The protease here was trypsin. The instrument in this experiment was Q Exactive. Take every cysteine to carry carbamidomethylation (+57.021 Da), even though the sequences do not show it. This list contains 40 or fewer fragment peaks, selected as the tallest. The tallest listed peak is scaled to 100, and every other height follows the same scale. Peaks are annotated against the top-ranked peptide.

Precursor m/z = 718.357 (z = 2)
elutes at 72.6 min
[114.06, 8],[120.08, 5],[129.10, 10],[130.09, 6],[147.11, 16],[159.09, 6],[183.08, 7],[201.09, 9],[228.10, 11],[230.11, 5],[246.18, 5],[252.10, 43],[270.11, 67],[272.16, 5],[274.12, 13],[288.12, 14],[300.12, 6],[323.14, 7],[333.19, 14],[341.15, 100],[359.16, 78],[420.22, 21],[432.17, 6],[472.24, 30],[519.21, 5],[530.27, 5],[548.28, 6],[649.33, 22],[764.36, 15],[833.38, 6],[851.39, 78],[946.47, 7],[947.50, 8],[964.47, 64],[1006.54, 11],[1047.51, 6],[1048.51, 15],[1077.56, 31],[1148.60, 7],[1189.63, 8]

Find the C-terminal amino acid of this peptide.
Lysine (K)

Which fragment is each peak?
m/z 341.15: b4-H2O
m/z 851.39: y7
m/z 359.16: b4
m/z 270.11: b3-H2O
m/z 964.47: y8
m/z 1077.56: y9
m/z 472.24: b5
m/z 649.33: y5
m/z 420.22: y3
m/z 147.11: y1
m/z 764.36: y6
m/z 333.19: y2
m/z 288.12: b3
m/z 274.12: internal SW
m/z 129.10: y1-H2O
m/z 201.09: b2
m/z 114.06: b1
m/z 1148.60: y10
m/z 183.08: b2-H2O
m/z 130.09: y1-NH3
m/z 159.09: W immonium
m/z 548.28: y4
m/z 432.17: internal SDTQ
m/z 833.38: y7-H2O
m/z 272.16: internal SAL
m/z 530.27: y4-H2O
m/z 230.11: internal TQ

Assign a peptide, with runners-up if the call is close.
* [Acetyl]-ASSALISDTQSWK | very strong

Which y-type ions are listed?
y1, y2, y3, y4, y5, y6, y7, y8, y9 and y10.

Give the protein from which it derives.
Glucose-6-phosphate isomerase (A0A3Q7J5N2), residues 2 to 14; number of other genes with the same peptide: 1.

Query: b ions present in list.
b1, b2, b3, b4 and b5.

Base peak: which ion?
You are looking at b4-H2O at m/z 341.15, which corresponds to the first 4 residues (ASSA), charge 1+ after loss of water.